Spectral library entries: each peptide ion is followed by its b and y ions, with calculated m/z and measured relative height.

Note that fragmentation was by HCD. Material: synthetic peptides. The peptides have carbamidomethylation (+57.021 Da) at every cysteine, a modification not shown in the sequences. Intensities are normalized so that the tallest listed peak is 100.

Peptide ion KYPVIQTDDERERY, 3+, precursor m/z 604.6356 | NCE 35
182.081 4 y1
292.166 8 b2
312.167 1 y4++
338.182 4 y2
376.688 16 y5++
434.201 6 y6++
467.225 2 y3
542.239 3 y8++
606.268 7 y9++
623.326 2 y4
662.810 27 y10++
712.344 15 y11++
752.369 11 y5
760.871 100 y12++
842.402 12 y13++
867.396 2 y6

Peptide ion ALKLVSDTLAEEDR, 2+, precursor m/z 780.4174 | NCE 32
175.119 14 y1
185.128 4 b2
290.146 8 y2
313.223 10 b3
419.188 6 y3
426.307 49 b4
525.376 18 b5
548.231 4 y4
612.408 1 b6
619.268 10 y5
688.357 34 y12++
732.352 9 y6
744.899 3 y13++
833.400 26 y7
948.427 18 y8
1035.459 100 y9
1134.527 90 y10
1247.611 62 y11
1375.706 5 y12

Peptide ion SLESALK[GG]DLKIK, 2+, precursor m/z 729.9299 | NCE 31
147.113 44 y1
201.123 92 b2
260.197 52 y2
330.166 37 b3
388.292 27 y3
417.198 12 b4
486.316 5 y7++
488.235 18 b5
501.376 37 y4
521.835 15 y8++
565.351 71 y9++
600.335 7 b10++
601.319 15 b6
616.403 49 y5
629.872 100 y10++
656.877 11 b11++
686.414 19 y11++
843.457 16 b7
858.541 77 y6
958.484 14 b8
971.625 70 y7
1042.662 45 y8
1071.568 23 b9
1129.694 92 y9
1199.663 18 b10
1258.737 61 y10
1312.747 24 b11

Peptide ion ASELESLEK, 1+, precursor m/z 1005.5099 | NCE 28
147.113 4 y1
159.076 2 b2
276.155 15 y2
288.119 25 b3
389.239 31 y3
401.203 27 b4
476.271 100 y4
530.246 25 b5
605.314 42 y5
617.278 35 b6
718.398 34 y6
730.362 23 b7
847.441 11 y7
859.404 20 b8
934.473 6 y8

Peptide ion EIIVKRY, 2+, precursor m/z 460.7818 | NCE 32
182.081 22 y1
243.134 22 b2
283.176 5 y4++
338.182 10 y2
339.719 26 y5++
356.218 3 b3
370.245 16 b6++
396.261 9 y6++
466.277 50 y3
565.346 83 y4
678.430 100 y5
739.482 3 b6
791.514 3 y6

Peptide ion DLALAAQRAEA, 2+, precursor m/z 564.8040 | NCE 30
229.118 81 b2
300.155 86 b3
413.239 15 b4
415.230 6 y8++
446.236 7 y4
484.277 8 b5
555.314 6 b6
574.294 19 y5
645.331 61 y6
716.369 100 y7
829.453 42 y8
839.473 5 b8
900.490 29 y9

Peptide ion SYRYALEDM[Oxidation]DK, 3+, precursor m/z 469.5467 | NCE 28
147.113 8 y1
251.103 1 b2
262.140 9 y2
285.637 2 b4++
321.156 10 b5++
383.668 5 y6++
407.204 13 b3
409.175 17 y3
524.202 40 y4
570.267 19 b4
578.769 20 y9++
641.304 100 b5
653.245 74 y5
660.300 13 y10++
754.388 28 b6
766.329 24 y6